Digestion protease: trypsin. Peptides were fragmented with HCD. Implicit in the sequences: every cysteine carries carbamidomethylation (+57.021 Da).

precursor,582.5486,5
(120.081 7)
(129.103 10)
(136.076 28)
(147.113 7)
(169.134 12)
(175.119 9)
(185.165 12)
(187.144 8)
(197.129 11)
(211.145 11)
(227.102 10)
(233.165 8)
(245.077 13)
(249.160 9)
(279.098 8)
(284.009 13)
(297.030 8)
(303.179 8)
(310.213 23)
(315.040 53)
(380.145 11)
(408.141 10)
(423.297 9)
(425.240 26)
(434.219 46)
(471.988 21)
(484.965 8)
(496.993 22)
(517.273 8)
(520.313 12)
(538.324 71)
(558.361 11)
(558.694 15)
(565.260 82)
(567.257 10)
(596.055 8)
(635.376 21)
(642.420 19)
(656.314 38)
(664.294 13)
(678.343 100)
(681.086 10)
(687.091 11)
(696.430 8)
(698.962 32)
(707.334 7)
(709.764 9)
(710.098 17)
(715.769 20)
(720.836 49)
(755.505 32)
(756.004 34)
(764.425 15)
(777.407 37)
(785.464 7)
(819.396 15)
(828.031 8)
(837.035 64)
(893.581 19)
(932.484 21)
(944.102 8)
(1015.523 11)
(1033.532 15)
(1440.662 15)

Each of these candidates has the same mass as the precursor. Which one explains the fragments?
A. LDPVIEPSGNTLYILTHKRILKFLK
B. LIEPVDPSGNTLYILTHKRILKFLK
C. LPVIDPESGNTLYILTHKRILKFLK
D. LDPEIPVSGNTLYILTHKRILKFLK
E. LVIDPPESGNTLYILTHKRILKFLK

LPVIDPESGNTLYILTHKRILKFLK, candidate C.

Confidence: high
Fragment ions:
y1 147.11
y10++ 642.42
y11++ 698.96
y12++ 755.51
y13++ 837.04
y13+++ 558.36
y14++ 893.58
y14+++ 596.06
y15++ 944.10
y18+++ 715.77
b2 211.15
b3 310.21
b4 423.30
b5 538.32
b6 635.38
b7 764.43
y1-H2O 129.10
y13-H2O++ 828.03
b5-H2O 520.31
internal PVID 425.24
imm. F 120.08
imm. Y 136.08
y13+++ isotope 558.69
y12++ isotope 756.00